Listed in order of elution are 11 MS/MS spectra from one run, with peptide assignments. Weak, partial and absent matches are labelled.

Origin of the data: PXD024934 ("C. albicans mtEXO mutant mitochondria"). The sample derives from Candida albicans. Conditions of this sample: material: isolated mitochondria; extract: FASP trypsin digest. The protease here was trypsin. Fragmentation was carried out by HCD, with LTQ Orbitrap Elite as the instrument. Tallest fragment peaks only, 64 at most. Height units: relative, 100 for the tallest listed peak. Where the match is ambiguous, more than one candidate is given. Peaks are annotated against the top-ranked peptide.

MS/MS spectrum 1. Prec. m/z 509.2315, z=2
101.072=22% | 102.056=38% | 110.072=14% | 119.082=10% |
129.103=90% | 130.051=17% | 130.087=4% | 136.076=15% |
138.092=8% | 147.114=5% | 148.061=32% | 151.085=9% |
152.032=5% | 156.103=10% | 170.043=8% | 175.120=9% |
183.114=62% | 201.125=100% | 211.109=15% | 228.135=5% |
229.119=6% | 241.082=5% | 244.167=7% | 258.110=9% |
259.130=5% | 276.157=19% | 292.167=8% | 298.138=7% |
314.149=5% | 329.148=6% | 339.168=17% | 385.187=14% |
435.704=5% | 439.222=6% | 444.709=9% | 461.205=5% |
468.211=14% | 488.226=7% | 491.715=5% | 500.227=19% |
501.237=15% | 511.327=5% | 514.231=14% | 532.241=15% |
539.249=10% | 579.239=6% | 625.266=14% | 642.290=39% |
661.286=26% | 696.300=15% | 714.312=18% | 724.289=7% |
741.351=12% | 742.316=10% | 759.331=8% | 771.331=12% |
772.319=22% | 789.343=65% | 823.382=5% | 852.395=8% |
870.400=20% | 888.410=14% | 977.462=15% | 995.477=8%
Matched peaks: no ion series assigned
Peptide: not identified
Neutral mass: 1016.448 Da

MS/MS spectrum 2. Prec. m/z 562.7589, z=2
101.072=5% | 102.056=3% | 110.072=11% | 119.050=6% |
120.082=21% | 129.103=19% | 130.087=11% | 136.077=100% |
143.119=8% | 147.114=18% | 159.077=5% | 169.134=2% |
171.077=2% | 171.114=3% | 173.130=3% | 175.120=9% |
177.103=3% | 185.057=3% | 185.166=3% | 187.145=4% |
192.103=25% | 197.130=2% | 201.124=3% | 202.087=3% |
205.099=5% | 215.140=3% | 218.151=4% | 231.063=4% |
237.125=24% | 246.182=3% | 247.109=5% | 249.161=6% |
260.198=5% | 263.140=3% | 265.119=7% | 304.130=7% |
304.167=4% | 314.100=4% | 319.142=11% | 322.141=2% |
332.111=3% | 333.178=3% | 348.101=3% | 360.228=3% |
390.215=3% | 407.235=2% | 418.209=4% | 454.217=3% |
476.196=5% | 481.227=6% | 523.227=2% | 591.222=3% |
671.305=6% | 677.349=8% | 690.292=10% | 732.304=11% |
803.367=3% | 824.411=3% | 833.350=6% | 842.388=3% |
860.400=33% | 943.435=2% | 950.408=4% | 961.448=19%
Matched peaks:
147.114,y1 +K
454.217,y3 +C(+57.02)F
591.222,y4 +D(+21.98)
690.292,y5 +V
860.400,y7 +GI
961.448,y8 +T
481.227,y8^2+
265.119,b2 +YT
322.141,b3 +G
671.305,b6 +IVD(+21.98)
129.103,y1-18
130.087,y1-17
842.388,y7-18
943.435,y8-18
247.109,b2-18
304.130,b3-18
237.125,a2
143.119,internal GI-28
159.077,internal TG
171.114,internal GI
120.082,F immonium
136.077,Y immonium
Peptide: YTGIVDC(+57.02)FK with a sodium ion in place of a proton (+21.982 Da); the site is not settled, strong, 90%
Neutral mass: 1123.503 Da

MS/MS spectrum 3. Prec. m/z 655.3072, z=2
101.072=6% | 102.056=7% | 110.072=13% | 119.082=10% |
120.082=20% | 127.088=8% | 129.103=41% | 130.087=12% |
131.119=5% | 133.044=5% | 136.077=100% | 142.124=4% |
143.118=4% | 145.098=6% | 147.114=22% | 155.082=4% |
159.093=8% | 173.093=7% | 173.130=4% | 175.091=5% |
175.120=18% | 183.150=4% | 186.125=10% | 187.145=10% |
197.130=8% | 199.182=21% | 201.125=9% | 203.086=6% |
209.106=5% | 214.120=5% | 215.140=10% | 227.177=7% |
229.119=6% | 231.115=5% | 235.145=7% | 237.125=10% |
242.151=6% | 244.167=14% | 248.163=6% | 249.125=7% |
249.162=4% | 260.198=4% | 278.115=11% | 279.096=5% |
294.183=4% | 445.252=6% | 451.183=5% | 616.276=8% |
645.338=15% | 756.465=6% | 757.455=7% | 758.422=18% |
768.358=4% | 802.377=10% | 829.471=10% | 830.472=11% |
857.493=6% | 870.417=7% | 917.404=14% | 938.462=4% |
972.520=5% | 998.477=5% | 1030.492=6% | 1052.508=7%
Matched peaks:
175.120,y1 +R
616.276,y4 +YYD
802.377,y6 +SV
917.404,y7 +D
1030.492,y8 +L
278.115,b3 +GGY
136.077,Y immonium
Peptide: GGYLDSVYYDR picked at isotope +2, strong, 85%
PTMs: none
Formula: C59H82N14O20
Neutral mass: 1308.600 Da (M+2 peak)
Order taken from the database: G1-Y3, S6-V7, Y8-D10

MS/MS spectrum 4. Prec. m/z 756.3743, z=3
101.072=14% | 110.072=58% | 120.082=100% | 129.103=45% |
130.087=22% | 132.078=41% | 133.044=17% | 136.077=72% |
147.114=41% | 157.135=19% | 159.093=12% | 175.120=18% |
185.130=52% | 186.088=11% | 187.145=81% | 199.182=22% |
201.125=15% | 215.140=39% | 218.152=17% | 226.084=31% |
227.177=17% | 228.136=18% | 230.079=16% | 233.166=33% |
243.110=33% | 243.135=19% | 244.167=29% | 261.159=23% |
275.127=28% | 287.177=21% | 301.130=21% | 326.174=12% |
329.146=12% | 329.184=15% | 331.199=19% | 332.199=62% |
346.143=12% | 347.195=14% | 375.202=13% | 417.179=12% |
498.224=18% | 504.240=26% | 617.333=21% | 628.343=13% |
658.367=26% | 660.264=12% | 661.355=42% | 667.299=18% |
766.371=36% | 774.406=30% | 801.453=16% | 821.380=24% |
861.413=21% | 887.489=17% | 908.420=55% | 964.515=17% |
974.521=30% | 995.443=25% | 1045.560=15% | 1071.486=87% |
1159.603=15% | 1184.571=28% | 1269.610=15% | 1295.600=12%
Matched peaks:
147.114,y1 +K
218.152,y2 +A
347.195,y3 +E
774.406,y7
887.489,y8 +I
974.521,y9 +S
1045.560,y10 +A
1159.603,y11 +N
275.127,b2 +HH
504.240,b4 +QT
667.299,b5 +Y
766.371,b6 +V
995.443,b8 +NN(+0.98)
498.224,b8^2+
129.103,y1-18
130.087,y1-17
201.125,y2-17
329.184,y3-18
329.146,internal VNN(+0.98)
101.072,Q immonium
110.072,H immonium
136.077,Y immonium
Peptide: HHQTYVNN(+0.98)LNASIEQAVEAK, moderate, 65%; alternatively HHQTYVN(+0.98)NLNASIEQAVEAK, very weak, 30%
The fragments leave the site open.
Neutral mass: 2266.101 Da

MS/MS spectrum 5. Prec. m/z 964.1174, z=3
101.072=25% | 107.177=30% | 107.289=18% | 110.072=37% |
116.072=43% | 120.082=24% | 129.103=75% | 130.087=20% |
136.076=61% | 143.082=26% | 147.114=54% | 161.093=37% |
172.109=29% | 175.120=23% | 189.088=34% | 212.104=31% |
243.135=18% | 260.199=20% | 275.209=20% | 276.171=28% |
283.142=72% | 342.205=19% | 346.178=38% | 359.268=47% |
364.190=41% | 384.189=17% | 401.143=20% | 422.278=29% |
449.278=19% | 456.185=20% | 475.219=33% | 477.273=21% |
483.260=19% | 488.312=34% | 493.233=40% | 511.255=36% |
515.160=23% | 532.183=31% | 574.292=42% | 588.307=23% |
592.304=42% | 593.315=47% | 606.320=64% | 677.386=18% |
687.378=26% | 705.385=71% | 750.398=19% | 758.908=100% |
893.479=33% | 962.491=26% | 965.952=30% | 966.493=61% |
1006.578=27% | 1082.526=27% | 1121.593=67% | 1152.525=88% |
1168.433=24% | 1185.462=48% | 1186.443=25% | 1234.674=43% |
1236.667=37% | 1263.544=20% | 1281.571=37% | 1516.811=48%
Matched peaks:
147.114,y1 +K
275.209,y2 +K
422.278,y3 +F
893.479,y7
1121.593,y9 +DI
1234.674,y10 +L
1516.811,y13 +PGQ
758.908,y13^2+
189.088,b2 +ST
129.103,y1-18
130.087,y1-17
750.398,y13-17^2+
161.093,a2
283.142,internal PGQ
342.205,internal LDI
511.255,internal PGQLD
101.072,Q immonium
120.082,F immonium
Peptide: STPNNNNNSNNSN(+0.98)PGQLDINDEIFKK picked at isotope +1, very weak, 15%; alternatively STPN(+0.98)NNNNSNNSNPGQLDINDEIFKK picked at isotope +1, very weak, 10%; alternatively STPNN(+0.98)NNNSNNSNPGQLDINDEIFKK picked at isotope +1, very weak, 10%; alternatively STPNNNNNSN(+0.98)NSNPGQLDINDEIFKK picked at isotope +1, very weak, 10%
Neutral mass: 2889.330 Da (M+1 peak)

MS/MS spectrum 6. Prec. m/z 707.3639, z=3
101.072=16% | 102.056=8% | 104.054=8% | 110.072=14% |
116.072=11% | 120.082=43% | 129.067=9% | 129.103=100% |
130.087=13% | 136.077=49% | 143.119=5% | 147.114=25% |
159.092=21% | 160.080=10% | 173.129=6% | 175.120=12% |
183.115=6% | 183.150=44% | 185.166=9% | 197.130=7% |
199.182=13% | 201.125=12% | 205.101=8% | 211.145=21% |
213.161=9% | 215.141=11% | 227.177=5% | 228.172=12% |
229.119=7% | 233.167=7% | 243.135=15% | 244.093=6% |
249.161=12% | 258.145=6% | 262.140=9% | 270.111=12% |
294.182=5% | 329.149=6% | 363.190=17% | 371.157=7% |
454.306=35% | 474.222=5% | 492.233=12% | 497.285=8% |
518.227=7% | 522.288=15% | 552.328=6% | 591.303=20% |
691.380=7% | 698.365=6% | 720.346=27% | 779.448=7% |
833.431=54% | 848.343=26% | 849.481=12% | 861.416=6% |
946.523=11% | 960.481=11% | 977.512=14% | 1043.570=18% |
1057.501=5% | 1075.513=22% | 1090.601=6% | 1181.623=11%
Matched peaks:
147.114,y1 +K
262.140,y2 +D
363.190,y3 +T
492.233,y4 +E
591.303,y5 +V
720.346,y6 +E
833.431,y7 +L
946.523,y8 +I
1043.570,y9 +P
522.288,y9^2+
228.172,b2 +VK
960.481,b10
1075.513,b11 +D
129.103,y1-18
130.087,y1-17
474.222,y4-18
211.145,b2-17
183.115,b4-17^2+
1057.501,b11-18
244.093,internal AGD
270.111,internal PGD
371.157,internal PGDT
518.227,internal PGDTF
102.056,E immonium
120.082,F immonium
Peptide: VKPGDTFSAGDPILEVETDK picked at isotope +2, very strong, 99%
PTMs: none
Formula: C93H148N22O34
Neutral mass: 2119.070 Da (M+2 peak)
Order taken from the database: V1-K2, P3-G10

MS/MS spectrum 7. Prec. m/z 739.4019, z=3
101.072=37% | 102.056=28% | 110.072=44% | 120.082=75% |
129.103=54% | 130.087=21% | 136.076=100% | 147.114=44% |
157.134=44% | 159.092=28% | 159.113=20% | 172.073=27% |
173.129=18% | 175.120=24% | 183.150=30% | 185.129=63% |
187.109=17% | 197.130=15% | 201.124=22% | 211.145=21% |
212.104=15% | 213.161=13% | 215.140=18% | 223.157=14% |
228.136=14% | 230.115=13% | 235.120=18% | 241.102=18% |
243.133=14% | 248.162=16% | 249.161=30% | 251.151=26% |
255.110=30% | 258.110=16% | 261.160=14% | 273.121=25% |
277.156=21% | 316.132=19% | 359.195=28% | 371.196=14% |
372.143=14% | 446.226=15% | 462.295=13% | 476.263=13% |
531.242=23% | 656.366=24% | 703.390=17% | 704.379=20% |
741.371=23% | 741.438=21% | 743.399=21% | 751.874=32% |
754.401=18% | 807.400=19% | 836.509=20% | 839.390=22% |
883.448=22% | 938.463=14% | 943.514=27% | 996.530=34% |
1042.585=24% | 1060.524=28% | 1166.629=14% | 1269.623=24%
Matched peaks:
147.114,y1 +K
359.195,y3 +PD
446.226,y4 +S
656.366,y6 +PL
743.399,y7 +S
943.514,y9 +SL
1042.585,y10 +V
251.151,b2 +HL
476.263,b4 +PQ
703.390,b6 +LN
1060.524,b9 +NDQ
129.103,y1-18
130.087,y1-17
223.157,a2
101.072,Q immonium
110.072,H immonium
Peptide: HLPQLNNDQIVSLSPLSPDK picked at isotope +1, very strong, 99%
PTMs: none
Formula: C97H159N27O32
Neutral mass: 2215.184 Da (M+1 peak)
Order taken from the database: H1-L2, P3-Q4, L5-N6, N7-Q9, S12-L13, P15-L16, P18-D19

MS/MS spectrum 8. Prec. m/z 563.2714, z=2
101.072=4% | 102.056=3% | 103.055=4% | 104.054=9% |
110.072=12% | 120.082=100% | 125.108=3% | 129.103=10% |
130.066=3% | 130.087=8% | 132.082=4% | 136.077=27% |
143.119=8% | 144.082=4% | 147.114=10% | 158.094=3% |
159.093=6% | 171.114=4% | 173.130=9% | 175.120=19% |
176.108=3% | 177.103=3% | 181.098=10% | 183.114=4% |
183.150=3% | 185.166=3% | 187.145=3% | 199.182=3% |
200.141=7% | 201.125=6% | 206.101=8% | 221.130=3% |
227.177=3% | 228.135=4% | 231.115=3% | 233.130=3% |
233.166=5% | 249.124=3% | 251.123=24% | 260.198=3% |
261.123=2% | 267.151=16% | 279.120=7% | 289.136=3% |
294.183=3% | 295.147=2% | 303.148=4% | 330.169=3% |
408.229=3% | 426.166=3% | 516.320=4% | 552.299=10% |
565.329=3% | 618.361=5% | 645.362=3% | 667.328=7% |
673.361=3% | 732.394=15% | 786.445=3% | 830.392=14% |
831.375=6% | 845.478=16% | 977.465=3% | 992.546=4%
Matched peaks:
175.120,y1 +R
552.299,y4 +FVM
667.328,y5 +D
830.392,y6 +Y
977.465,y7 +F
295.147,b2 +FF
158.094,y1-17
289.136,y2-17
267.151,a2
426.166,internal FYD
104.054,M immonium
120.082,F immonium
136.077,Y immonium
Peptide: FFYDFVMR picked at isotope +1, very strong, 99%
PTMs: none
Formula: C56H73N11O12S
Neutral mass: 1124.528 Da (M+1 peak)
Order taken from the database: F5-M7

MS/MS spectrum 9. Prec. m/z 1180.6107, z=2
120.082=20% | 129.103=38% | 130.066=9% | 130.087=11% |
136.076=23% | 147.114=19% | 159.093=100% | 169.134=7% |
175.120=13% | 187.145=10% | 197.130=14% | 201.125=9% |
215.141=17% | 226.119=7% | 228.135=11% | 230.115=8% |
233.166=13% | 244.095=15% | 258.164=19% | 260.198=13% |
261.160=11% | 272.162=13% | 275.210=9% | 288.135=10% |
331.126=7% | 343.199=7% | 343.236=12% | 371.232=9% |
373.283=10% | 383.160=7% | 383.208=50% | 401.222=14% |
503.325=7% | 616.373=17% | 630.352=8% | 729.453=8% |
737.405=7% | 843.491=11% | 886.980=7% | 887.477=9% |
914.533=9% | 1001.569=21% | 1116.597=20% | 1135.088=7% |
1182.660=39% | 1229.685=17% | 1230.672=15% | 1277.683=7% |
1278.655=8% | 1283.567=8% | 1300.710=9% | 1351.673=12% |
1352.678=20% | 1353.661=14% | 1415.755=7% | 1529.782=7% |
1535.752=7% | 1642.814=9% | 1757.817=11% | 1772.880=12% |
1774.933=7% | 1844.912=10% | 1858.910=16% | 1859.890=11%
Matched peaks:
147.114,y1 +K
260.198,y2 +I
373.283,y3 +I
616.373,y5 +NE
729.453,y6 +L
843.491,y7 +N
914.533,y8 +A
1001.569,y9 +S
1116.597,y10 +D
1229.685,y11 +L
1300.710,y12 +A
1415.755,y13 +N(+0.98)
1529.782,y14 +N
1772.880,y16 +EN
1859.890,y17 +S
215.141,b2 +LT
401.222,b3 +W
129.103,y1-18
130.087,y1-17
197.130,b2-18
383.208,b3-18
187.145,a2
228.135,internal NL
244.095,internal EN
288.135,internal TW
331.126,internal SEN
159.093,W immonium
Peptide: LTWVSENNN(+0.98)ALDSANLNEIIK picked at isotope +1, weak, 50%; alternatively LTWVSENNNALDSANLNEIIK picked at isotope +2, very weak, 30%; alternatively LTWVSENN(+0.98)NALDSANLNEIIK picked at isotope +1, very weak, 5%
The extra dalton could be deamidation or an isotope peak.
Neutral mass: 2359.207 Da (M+1 peak)

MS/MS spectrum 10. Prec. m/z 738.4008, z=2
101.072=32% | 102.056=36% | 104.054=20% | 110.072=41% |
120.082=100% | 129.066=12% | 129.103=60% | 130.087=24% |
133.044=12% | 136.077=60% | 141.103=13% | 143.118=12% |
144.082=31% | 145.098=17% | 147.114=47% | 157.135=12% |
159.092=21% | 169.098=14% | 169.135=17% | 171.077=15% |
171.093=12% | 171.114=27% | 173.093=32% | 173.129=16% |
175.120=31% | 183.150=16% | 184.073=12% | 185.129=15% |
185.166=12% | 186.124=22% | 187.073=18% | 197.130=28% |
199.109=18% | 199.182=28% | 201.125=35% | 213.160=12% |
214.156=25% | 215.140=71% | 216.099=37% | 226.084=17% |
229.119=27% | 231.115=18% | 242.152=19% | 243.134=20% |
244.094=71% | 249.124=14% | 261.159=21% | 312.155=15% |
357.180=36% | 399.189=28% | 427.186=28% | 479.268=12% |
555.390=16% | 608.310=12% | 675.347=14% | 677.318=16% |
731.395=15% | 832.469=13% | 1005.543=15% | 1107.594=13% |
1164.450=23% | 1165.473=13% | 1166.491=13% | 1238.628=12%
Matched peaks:
147.114,y1 +K
261.159,y2 +N
479.268,y4 +FA
608.310,y5 +E
1005.543,y9
244.094,b2 +NE
357.180,b3 +I
129.103,y1-18
130.087,y1-17
226.084,b2-18
216.099,a2
102.056,E immonium
120.082,F immonium
Peptide: NEIINGLIEFANK picked at isotope +1, very strong, 98%
PTMs: none
Formula: C66H107N17O21
Neutral mass: 1474.787 Da (M+1 peak)
Order taken from the database: N1-E2, N5-I8, F10-A11

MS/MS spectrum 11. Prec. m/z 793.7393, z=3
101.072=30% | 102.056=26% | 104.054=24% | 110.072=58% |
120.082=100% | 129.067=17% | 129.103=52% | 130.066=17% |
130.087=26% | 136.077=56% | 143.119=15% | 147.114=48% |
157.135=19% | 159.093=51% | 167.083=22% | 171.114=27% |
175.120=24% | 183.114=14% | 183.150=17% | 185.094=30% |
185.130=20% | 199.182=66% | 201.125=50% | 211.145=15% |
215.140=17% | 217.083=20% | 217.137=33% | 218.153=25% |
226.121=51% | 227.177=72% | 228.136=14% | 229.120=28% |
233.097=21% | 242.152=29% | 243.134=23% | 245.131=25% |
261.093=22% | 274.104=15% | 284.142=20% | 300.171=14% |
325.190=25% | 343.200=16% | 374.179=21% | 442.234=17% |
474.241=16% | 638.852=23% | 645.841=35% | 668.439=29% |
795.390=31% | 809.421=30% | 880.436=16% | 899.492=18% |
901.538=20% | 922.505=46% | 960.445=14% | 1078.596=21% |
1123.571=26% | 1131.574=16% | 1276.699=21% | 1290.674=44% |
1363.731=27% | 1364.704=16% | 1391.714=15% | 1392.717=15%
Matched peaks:
147.114,y1 +K
218.153,y2 +A
1290.674,y12
645.841,y12^2+
1391.714,y13 +T
129.067,b2 +AG
242.152,b3 +I
129.103,y1-18
130.087,y1-17
201.125,y2-17
101.072,a2
228.136,internal GIG
274.104,internal GSE
374.179,internal EMI
102.056,E immonium
104.054,M immonium
110.072,H immonium
120.082,F immonium
1392.717,y13 isotope
Peptide: AGIGSEMIEVTPFFHTMAGAIAK picked at isotope +1, strong, 90%
PTMs: none
Formula: C107H168N26O31S2
Neutral mass: 2378.196 Da (M+1 peak)
Order taken from the database: A1-G2, G4-V10, P12-I21